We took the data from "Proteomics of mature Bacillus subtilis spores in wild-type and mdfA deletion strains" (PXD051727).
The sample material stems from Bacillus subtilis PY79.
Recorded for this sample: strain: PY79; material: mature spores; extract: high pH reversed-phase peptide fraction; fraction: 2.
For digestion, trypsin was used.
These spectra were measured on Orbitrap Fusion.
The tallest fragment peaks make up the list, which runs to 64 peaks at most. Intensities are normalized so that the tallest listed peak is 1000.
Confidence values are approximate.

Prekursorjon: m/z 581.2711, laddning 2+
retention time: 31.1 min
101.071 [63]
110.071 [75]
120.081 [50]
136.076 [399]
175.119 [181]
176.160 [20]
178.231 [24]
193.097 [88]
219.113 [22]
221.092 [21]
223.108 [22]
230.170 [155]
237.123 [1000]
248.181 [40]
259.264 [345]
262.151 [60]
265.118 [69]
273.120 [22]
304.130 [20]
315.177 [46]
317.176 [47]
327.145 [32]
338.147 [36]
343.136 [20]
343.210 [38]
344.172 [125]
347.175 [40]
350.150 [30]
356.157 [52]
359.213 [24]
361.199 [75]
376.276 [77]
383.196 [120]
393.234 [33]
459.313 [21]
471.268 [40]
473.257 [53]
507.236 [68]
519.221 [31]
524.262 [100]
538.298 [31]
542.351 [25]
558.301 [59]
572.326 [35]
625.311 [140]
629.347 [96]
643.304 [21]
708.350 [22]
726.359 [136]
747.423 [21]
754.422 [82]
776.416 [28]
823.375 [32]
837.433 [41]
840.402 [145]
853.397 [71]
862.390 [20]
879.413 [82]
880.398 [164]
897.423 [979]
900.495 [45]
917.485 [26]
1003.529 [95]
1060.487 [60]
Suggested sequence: TYGNTTYWR
Confidence in the match: near certain, 99%
Alternatives: none found
Chemical formula: C53H72N14O16; Error: +2.2 ppm; Matched intensity: 64%; Species: Bacillus subtilis; Stretches of unproven order: none
Peak assignments: y1 = 175.119 | y2 = 361.199 | y3 = 524.262 | y4 = 625.311 | y5 = 726.359 | y6 = 840.402 | y7 = 897.423 | y8 = 1060.487 | b2 = 265.118 | y2-17 = 344.172 | y3-17 = 507.236 | y5-18 = 708.350 | y6-17 = 823.375 | y7-18 = 879.413 | y7-17 = 880.398 | b3-18 = 304.130 | b5-18 = 519.221 | a2 = 237.123 | int(YG-28) = 193.097 | int(YG) = 221.092 | int(GNT) = 273.120 | int(YW) = 350.150 | Y immonium = 136.076